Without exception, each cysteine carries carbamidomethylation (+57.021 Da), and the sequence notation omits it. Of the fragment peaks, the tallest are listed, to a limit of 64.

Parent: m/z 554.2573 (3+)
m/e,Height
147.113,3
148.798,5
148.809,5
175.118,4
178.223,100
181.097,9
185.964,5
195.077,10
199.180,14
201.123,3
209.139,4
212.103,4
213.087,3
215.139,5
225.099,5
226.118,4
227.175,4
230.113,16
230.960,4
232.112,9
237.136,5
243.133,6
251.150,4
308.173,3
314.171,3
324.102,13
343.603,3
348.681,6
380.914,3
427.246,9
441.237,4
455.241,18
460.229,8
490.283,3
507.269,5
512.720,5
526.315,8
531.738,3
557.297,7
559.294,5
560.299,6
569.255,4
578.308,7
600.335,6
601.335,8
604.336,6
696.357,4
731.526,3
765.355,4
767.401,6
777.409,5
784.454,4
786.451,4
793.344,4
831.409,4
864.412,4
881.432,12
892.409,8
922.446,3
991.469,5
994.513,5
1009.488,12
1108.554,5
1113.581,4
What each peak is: {"441.237": "y4", "578.308": "y5 +H", "922.446": "y8 +CAI", "1009.488": "y9 +S", "1108.554": "y10 +V", "230.113": "b2 +TQ", "560.299": "y5-H2O", "991.469": "y9-H2O", "212.103": "b2-H2O", "213.087": "b2-NH3"}
Proposed sequence: TQYCVSCAIHSHVV 90%
Mods: only the fixed ones | Molecular formula: C70H109N21O22S2 | Precursor mass error: +0.2 ppm | Explained intensity: 14% | Bond coverage: 6 of 13 | Measured neutral mass: 1659.750 Da | Specificity: one end was not made by the enzyme

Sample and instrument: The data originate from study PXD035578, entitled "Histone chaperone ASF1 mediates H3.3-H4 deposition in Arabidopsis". The sample was sourced from Arabidopsis thaliana. Co-immunoprecipitation of epitope-tagged ASF1 from young inflorescences; urea digestion with Lys-C and trypsin; C18 desalting; 140 min nano-LC gradient on an in-house ReproSil C18 column; Orbitrap Fusion/Lumos MS/MS. Conditions of this sample: strain: Col-0; method: IP-MS, 140 min gradient, Orbitrap. Protease: trypsin. The technique used to fragment the peptides was HCD.